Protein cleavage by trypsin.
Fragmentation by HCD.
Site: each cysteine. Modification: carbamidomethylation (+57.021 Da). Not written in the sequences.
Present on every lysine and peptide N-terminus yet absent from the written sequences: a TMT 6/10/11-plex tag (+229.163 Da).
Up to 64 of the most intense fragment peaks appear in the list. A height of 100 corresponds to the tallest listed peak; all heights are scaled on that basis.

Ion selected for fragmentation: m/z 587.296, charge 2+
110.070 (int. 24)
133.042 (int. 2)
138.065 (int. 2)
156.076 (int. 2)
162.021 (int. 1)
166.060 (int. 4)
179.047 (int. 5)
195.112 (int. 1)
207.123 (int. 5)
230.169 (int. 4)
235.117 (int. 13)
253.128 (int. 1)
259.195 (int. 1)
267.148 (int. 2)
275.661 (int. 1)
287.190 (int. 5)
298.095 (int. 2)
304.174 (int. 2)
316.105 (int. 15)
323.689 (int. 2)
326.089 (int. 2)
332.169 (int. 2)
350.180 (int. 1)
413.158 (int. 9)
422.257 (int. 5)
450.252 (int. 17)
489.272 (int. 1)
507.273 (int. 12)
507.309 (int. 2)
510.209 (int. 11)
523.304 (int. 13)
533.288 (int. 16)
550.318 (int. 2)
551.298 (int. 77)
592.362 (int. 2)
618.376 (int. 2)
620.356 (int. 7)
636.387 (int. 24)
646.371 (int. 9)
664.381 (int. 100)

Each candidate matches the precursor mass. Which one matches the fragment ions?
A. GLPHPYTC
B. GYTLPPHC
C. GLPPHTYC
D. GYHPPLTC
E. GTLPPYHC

Selected: B, GYTLPPHC. Matched ions (b and y): 2 for A, 8 for B, 2 for C, 3 for D and 3 for E.

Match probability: 99%
Annotation:
- b4, 664.381
- b3, 551.298
- imm H, 110.070
- a4, 636.387
- b2, 450.252
- b3-H2O, 533.288
- y2, 316.105
- int PH, 235.117
- a3, 523.304
- y4, 510.209
- y3, 413.158
- b4-H2O, 646.371
- int PH-CO, 207.123
- y1, 179.047
- a2, 422.257
- b1, 287.190
- cleaved tag, 230.169
- y2-H2O, 298.095
- int PPH, 332.169
- imm C(cam), 133.042
- int PP, 195.112
- b7-H2O^2+, 489.272
- a1, 259.195